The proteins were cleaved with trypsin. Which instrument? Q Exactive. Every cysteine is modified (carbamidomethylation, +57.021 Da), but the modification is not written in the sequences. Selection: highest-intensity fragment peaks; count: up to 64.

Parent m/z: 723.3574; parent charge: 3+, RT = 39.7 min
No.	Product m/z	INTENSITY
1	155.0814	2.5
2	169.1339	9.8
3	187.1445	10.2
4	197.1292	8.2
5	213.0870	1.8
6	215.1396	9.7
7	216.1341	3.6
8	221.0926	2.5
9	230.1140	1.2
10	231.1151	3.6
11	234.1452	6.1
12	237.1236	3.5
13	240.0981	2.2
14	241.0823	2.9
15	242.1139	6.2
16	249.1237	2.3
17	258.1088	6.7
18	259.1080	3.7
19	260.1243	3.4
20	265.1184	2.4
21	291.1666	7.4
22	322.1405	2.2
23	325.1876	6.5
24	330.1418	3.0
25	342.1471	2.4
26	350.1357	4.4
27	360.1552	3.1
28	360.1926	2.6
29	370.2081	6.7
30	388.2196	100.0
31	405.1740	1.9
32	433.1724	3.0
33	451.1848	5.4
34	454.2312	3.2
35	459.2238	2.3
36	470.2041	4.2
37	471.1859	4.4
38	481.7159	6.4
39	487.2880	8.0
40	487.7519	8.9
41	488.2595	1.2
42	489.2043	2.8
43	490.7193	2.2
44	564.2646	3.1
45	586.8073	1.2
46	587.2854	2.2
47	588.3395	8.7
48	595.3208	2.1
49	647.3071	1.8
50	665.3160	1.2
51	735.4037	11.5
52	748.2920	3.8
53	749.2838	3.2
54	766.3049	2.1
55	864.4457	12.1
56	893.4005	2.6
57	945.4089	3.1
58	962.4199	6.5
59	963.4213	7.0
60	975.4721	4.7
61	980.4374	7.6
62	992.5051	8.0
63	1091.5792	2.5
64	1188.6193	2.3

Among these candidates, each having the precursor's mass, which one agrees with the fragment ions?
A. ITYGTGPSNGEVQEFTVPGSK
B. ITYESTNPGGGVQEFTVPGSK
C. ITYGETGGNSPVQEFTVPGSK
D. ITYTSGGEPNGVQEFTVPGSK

The answer is C.

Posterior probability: 99%
Ion assignments: PG internal = 155.0814; a2 = 187.1445; b2-H2O = 197.1292; b2 = 215.1396; y2-H2O = 216.1341; YG internal = 221.0926; QE-CO internal = 230.1140; FT-H2O internal = 231.1151; y2 = 234.1452; TY-CO internal = 237.1236; QE-H2O internal = 240.0981; PGS internal = 242.1139; FT internal = 249.1237; QE internal = 258.1088; TY internal = 265.1184; y3 = 291.1666; TYG internal = 322.1405; PVQ internal = 325.1876; TGGN internal = 330.1418; YGE internal = 350.1357; b3-H2O = 360.1926; y4-H2O = 370.2081; y4 = 388.2196; QEF internal = 405.1740; TYGE internal = 451.1848; PVQE internal = 454.2312; y5 = 487.2880; y9-H2O²⁺ = 487.7519; b5 = 564.2646; y6 = 588.3395; b6-H2O = 647.3071; b6 = 665.3160; y7 = 735.4037; y8 = 864.4457; b9 = 893.4005; b10-H2O = 962.4199; b10-H2O M+1 = 963.4213; y9-NH3 = 975.4721; b10 = 980.4374; y9 = 992.5051; y10 = 1091.5792; y11 = 1188.6193